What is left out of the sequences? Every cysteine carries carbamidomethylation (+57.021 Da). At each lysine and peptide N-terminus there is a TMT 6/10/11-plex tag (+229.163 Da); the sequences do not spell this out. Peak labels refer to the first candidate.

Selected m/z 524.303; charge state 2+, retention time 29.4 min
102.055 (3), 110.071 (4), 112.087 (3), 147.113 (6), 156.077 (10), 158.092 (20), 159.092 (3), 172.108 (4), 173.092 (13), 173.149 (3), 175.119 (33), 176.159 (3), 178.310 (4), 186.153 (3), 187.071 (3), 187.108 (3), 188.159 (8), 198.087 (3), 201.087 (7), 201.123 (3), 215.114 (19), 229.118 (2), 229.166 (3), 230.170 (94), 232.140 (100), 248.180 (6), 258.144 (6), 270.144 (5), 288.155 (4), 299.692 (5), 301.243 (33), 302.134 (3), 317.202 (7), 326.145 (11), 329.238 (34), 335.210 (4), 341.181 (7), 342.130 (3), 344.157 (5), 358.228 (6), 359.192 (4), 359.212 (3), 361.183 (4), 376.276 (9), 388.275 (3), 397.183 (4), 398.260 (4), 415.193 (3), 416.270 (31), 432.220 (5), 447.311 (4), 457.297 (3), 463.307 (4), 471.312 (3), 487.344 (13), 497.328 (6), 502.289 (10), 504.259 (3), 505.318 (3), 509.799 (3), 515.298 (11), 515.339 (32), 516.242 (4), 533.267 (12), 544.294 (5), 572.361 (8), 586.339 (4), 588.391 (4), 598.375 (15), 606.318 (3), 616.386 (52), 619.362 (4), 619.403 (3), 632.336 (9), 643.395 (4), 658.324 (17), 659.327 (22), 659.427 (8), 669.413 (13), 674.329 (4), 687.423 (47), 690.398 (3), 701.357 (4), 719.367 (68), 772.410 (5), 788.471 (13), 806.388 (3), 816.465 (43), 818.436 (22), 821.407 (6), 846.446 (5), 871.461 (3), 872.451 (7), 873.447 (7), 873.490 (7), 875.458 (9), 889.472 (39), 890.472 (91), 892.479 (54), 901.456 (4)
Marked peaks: 175.12 y1, 232.14 y2, 361.18 y3, 432.22 y4, 533.27 y5, 632.34 y6, 719.37 y7, 329.24 b1, 416.27 b2, 515.34 b3, 616.39 b4, 687.42 b5, 816.47 b6, 873.49 b7, 158.09 y1-NH3, 215.11 y2-NH3, 344.16 y3-NH3, 415.19 y4-NH3, 516.24 y5-NH3, 701.36 y7-H2O, 398.26 b2-H2O, 497.33 b3-H2O, 598.38 b4-H2O, 669.41 b5-H2O, 301.24 a1, 388.28 a2, 487.34 a3, 588.39 a4, 659.43 a5, 788.47 a6, 515.30 precursor-H2O(2+), 173.09 TA internal, 187.07 EG internal, 187.11 SV internal, 201.09 AE internal, 201.12 VT internal, 270.14 SVT-H2O internal, 288.16 SVT internal, 302.13 TAE internal, 359.19 SVTA internal, 102.06 E immonium, 112.09 R-NH3 immonium, 230.17 intact tag
Rank 1: VSVTAEGR - confident, 99%
Calculated monoisotopic mass: 1046.5923 Da
Share of listed intensity explained: 62%
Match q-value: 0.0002
Taxon: Mus musculus
Measured neutral mass: 1046.591 Da
Specificity: one end was not made by the enzyme
Order not shown by the fragments: none

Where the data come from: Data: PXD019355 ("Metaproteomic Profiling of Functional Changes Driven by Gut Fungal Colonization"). Source organism: Mus musculus. Gnotobiotic mice were colonized with a bacterial consortium, a fungal consortium, both, or kept germ-free to study how gut fungi change the host proteome. Jejunal tissue was analysed with TMT 6-plex labelling, with several samples mixed in each run. Experimental condition: material: jejunal tissue. Digestion of the proteins employed trypsin. Data were collected with HCD fragmentation on Orbitrap Fusion Lumos.